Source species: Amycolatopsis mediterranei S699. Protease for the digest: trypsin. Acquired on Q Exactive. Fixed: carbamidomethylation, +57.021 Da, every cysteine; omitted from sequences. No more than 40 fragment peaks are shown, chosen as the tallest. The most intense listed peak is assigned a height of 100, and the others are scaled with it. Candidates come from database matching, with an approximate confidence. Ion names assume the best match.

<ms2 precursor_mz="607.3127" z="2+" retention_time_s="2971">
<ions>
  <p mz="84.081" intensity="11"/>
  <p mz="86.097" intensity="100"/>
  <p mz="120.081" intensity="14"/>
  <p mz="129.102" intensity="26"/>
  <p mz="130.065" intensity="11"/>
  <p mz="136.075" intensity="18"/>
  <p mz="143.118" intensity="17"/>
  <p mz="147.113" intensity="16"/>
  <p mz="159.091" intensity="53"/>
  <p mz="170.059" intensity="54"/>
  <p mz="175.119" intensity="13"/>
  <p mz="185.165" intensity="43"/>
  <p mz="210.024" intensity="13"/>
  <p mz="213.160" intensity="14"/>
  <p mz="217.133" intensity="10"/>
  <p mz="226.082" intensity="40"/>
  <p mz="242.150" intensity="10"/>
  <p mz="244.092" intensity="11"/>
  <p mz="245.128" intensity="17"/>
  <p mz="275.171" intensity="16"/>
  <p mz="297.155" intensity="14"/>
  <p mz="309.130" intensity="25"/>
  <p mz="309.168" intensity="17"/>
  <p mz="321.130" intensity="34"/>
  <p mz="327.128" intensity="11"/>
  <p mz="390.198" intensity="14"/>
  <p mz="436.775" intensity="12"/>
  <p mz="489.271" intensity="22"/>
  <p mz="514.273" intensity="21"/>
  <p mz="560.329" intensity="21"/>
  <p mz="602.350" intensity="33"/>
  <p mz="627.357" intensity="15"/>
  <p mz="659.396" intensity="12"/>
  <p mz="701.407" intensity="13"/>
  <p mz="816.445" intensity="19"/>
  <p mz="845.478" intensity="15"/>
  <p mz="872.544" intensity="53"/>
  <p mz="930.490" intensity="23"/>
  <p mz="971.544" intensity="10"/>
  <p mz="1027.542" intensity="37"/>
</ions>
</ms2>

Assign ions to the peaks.
84.081: immonium K-NH3; 86.097: immonium L/I; 129.102: y1-H2O+; 147.113: y1+; 159.091: immonium W; 244.092: internal DGA; 275.171: y3+; 327.128: internal PND; 390.198: y4+; 489.271: y5+; 514.273: y10++; 602.350: y6+; 816.445: y8+; 930.490: y9+; 1027.542: y10+

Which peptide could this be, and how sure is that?
WPNDVLVDGAK (confidence 99%)

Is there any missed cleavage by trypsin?
It has none.